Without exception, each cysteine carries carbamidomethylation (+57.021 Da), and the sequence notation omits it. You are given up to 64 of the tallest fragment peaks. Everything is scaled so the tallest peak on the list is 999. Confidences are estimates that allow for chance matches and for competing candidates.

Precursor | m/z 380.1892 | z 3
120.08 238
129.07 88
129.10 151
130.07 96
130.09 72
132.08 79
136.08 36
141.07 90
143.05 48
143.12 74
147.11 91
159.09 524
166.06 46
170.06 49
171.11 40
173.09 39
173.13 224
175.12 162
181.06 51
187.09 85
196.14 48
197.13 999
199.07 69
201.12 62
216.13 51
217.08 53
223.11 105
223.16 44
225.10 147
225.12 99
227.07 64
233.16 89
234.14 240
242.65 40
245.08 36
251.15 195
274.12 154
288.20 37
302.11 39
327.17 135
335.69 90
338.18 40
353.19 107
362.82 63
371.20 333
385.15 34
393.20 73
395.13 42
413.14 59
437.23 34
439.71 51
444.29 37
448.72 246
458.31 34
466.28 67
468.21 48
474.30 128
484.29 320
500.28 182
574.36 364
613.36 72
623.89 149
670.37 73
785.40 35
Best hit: [Gln->pyro-Glu]-QLEDWLHSK
Chance of being right: 99%
Mods: cyclisation to pyroglutamate on the N-terminus
Chemical formula: C52H75N13O16
Monoisotopic mass: 1137.5455 Da
Intensity explained: 59%
Bond coverage: 7 of 8
Source protein: DNA repair protein RAD50 (RAD50, Q92878)
Position in protein: 575-583
Peak assignments: y1-18 (129.10); y1-17 (130.09); y1 (147.11); imm. W (159.09); a2 (197.13); y2-18 (216.13); int. ED-28 (217.08); int. LH-28 (223.16); int. HS (225.10); b2 (225.12); int. ED-18 (227.07); y2 (234.14); y4^2 (242.65); int. ED (245.08); int. LH (251.15); int. DW-28 (274.12); int. DW (302.11); y5-17^2 (327.17); y5^2 (335.69); int. LHS (338.18); y3-18 (353.19); y3 (371.20); y6^2 (393.20); int. WLH (437.23); y7-18^2 (448.72); y4-18 (466.28); y4 (484.29); y5 (670.37); y6 (785.40)

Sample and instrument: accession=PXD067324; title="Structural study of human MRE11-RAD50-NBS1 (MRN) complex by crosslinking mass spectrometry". The sample under study is from Homo sapiens. Digestion protease: trypsin. The instrument used was Orbitrap Exploris 480. Fragment peaks have been charge-reduced to 1+ wherever their charge could be determined.